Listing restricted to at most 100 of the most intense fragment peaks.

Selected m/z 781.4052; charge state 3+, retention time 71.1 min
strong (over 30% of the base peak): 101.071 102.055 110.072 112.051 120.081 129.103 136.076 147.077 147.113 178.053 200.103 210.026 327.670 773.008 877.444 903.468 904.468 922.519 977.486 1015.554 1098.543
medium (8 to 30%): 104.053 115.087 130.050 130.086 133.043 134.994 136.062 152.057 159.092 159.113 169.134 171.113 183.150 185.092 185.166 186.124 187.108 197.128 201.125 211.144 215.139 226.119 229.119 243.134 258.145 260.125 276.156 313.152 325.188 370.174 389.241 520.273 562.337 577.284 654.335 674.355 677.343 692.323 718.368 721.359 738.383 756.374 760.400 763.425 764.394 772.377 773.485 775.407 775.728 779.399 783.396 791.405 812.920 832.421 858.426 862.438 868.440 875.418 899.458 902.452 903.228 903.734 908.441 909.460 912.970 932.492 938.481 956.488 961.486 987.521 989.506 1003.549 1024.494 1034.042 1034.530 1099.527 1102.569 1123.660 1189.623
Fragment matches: {"y1-H2O": 129.103, "b17^2": 977.486, "b5^2": 327.670, "b19^2": 1098.543, "Imm-E": 102.055, "b15^2": 877.444, "Imm-Q": 101.071, "y1": 147.113, "precursor-NH3^3": 775.728, "precursor-H2O^3": 775.407, "b13^2": 756.374, "b9^2": 577.284, "y9": 989.506, "b16^2": 912.970, "y3": 389.241, "y1-NH3": 130.086, "b18^2": 1034.042, "b6-H2O": 764.394, "y2-H2O": 258.145, "y16^2": 902.452, "y6": 718.368, "b5": 654.335, "y2": 276.156, "b14^2": 812.920, "y11": 1189.623, "b11^2": 677.343, "b15-H2O^2": 868.440}
Matches:
- RRPEDQELESLSAIEAELEK (prob. 99%)
PTMs: none | Chemical formula: C98H164N28O38 | Calculated mass: 2341.1761 Da | Mass error: +7.5 ppm | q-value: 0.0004 | Protein match: Chromogranin-A (CHGA, P10645) | Protein's organism: Homo sapiens | Stretches of unproven order: R1-E4, Q6-E9, S10-L11, S12-A13

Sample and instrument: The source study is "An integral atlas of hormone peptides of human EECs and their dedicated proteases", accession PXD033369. Material from Homo sapiens was analysed. Enzymatic digestion was performed using trypsin. MS instrument: Orbitrap Exploris 480.